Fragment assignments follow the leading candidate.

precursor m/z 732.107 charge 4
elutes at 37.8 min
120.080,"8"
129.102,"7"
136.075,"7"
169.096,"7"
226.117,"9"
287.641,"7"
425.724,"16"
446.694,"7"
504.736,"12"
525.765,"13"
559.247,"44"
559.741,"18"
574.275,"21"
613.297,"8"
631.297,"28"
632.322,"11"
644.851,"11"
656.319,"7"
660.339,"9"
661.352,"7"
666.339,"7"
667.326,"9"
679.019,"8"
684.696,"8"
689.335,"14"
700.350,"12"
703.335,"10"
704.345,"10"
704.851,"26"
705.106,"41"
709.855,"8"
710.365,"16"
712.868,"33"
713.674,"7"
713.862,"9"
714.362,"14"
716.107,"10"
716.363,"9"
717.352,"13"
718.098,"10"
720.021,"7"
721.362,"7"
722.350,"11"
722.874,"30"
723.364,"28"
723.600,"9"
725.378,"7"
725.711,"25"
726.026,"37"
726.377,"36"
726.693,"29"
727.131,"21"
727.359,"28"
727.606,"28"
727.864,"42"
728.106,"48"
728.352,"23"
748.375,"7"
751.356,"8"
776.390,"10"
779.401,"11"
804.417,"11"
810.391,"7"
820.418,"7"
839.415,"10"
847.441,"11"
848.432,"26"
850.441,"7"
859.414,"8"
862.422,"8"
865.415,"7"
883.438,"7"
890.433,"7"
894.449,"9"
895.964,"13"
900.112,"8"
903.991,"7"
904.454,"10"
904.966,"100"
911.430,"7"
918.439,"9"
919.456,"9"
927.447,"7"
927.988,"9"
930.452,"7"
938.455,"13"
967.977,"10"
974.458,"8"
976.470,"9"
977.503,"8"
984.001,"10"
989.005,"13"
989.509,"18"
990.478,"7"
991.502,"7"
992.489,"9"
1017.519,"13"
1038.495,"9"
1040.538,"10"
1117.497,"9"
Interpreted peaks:
y5 574.275
y5 2+ 287.641
y6 631.297
y8 2+ 446.694
y11 1117.497
y11 2+ 559.247
y15 2+ 751.356
y18 2+ 938.455
y20 2+ 1038.495
b8 779.401
b9 850.441
b9 2+ 425.724
b11 2+ 525.765
b14 2+ 712.868
b17 2+ 848.432
b18 2+ 904.966
b20 2+ 989.005
b21 2+ 1017.519
b14-NH3 2+ 704.345
b17-H2O 2+ 839.415
b18-H2O 2+ 895.964
p-H2O 4+ 727.606
p-NH3 4+ 727.864
internal PAG 226.117
imm(F) 120.080
b20 2+ isotope 989.509
Peptide matches:
* HASLPSSVAEAFARPSSLPAGC(+57.02)TGPAC(+57.02)AR | good
Formula: C123H197N39O40S2; Share of listed intensity explained: 36%; Bonds covered: 10 of 28

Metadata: Conditions of this sample: run type: standard. The spectra were recorded with HCD fragmentation. Sample: chemically synthesised peptides.